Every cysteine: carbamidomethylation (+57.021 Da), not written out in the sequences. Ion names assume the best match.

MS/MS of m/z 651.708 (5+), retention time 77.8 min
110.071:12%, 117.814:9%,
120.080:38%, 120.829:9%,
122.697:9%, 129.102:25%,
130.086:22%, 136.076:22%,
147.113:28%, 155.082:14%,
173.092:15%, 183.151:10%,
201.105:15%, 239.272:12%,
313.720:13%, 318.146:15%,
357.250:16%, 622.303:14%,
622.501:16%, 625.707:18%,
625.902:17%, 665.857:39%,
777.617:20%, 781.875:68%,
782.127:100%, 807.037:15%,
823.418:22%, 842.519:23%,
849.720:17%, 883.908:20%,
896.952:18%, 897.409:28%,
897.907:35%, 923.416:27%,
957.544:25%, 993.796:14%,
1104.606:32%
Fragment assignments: 110.071: imm H, 120.080: imm F, 129.102: y1-H2O+, 130.086: y1-NH3+, 136.076: imm Y, 147.113: y1+, 201.105: a2+, 313.720: y5++, 318.146: internal PGY, 357.250: y3+, 665.857: y11++, 823.418: y14++, 842.519: y7+, 896.952: y15++, 957.544: y8+, 1104.606: y9+
Top hit: MPGYFIKDDEEHFSNNPEFDTDRIPIK [90%]
Modified residues: none
Molecular formula: C146H212N36O47S
Calculated monoisotopic mass: 3253.5026 Da
Protein: Domain K-type RNA binding proteins family protein (TGME49_235930, A0A125YQ54)
Location: 266-292
Protein's organism: Toxoplasma gondii
Measured neutral mass: 3253.504 Da

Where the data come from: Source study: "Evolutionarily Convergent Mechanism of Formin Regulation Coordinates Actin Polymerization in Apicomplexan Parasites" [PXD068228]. Sample source (organism): Toxoplasma gondii ME49. Sample conditions: strain: ME49; extract: in-gel tryptic digest. Enzymatic digestion was performed using trypsin. MS/MS acquired on Orbitrap Eclipse.